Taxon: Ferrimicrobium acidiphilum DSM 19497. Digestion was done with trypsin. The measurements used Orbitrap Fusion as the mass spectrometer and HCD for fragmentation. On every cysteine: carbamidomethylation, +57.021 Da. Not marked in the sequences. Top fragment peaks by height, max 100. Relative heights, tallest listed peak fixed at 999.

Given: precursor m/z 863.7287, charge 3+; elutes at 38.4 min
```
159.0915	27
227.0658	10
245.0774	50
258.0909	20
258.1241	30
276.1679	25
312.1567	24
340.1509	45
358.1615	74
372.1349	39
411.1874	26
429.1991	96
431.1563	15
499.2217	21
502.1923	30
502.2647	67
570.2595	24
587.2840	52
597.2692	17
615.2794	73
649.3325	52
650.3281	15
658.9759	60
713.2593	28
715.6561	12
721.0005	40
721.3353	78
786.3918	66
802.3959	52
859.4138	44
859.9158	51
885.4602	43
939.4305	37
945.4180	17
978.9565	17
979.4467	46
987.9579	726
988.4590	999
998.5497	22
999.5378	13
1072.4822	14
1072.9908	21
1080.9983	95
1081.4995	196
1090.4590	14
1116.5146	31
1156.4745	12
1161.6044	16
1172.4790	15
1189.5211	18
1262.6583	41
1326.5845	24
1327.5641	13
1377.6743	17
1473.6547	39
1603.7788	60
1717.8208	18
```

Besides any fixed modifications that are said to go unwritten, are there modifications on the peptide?
No.

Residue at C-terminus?
Arginine (R).

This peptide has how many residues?
Length: 21 residues.

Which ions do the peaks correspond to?
276.1679 is y2 | 502.2647 is y4 | 649.3325 is y5 | 786.3918 is y6 | 885.4602 is y7 | 998.5497 is y8 | 1161.6044 is y9 | 1262.6583 is y10 | 1377.6743 is y11 | 1603.7788 is y13 | 802.3959 is y13²⁺ | 1717.8208 is y14 | 859.4138 is y14²⁺ | 939.4305 is y15²⁺ | 987.9579 is y16²⁺ | 1080.9983 is y17²⁺ | 1116.5146 is y18²⁺ | 245.0774 is b2 | 358.1615 is b3 | 429.1991 is b4 | 615.2794 is b5 | 978.9565 is y16-H2O²⁺ | 979.4467 is y16-NH3²⁺ | 1072.4822 is y17-NH3²⁺ | 227.0658 is b2-H2O | 340.1509 is b3-H2O | 411.1874 is b4-H2O | 597.2692 is b5-H2O | 587.2840 is a5 | 258.0909 is internal PC | 258.1241 is internal AW | 372.1349 is internal PCN | 713.2593 is internal PCNPED | 159.0915 is Imm-W | 859.9158 is y14²⁺+i | 988.4590 is y16²⁺+i | 1072.9908 is y17-NH3²⁺+i | 1081.4995 is y17²⁺+i

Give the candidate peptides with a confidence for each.
EDIAWPCNPEDTYIVHFPETR
Confidence in the match: high